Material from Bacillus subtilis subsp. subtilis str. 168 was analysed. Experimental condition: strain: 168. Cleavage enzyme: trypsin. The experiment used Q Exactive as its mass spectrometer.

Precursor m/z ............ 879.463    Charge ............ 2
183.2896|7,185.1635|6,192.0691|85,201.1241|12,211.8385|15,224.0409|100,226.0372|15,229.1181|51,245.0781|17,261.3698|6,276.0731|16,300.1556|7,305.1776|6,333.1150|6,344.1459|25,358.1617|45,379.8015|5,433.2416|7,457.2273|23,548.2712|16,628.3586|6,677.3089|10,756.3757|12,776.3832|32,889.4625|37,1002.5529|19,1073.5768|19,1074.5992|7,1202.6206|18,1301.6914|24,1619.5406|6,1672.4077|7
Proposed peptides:
1. LDEVVEALIVEDQASK	0.99
Calculated mass: 1756.9095 Da | Bonds covered: 12 of 15 | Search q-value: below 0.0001 | Taxon: Bacillus subtilis
Fragment matches:
183.2896|7 "?",185.1635|6 "?",192.0691|85 "?",201.1241|12 "a2",211.8385|15 "?",224.0409|100 "?",226.0372|15 "?",229.1181|51 "b2",245.0781|17 "internal DE",261.3698|6 "?",276.0731|16 "?",300.1556|7 "internal VEA",305.1776|6 "y3",333.1150|6 "?",344.1459|25 "internal DEV",358.1617|45 "b3",379.8015|5 "?",433.2416|7 "y4",457.2273|23 "b4",548.2712|16 "y5",628.3586|6 "?",677.3089|10 "y6",756.3757|12 "b7",776.3832|32 "y7",889.4625|37 "y8",1002.5529|19 "y9",1073.5768|19 "y10",1074.5992|7 "?",1202.6206|18 "y11",1301.6914|24 "y12",1619.5406|6 "?",1672.4077|7 "?"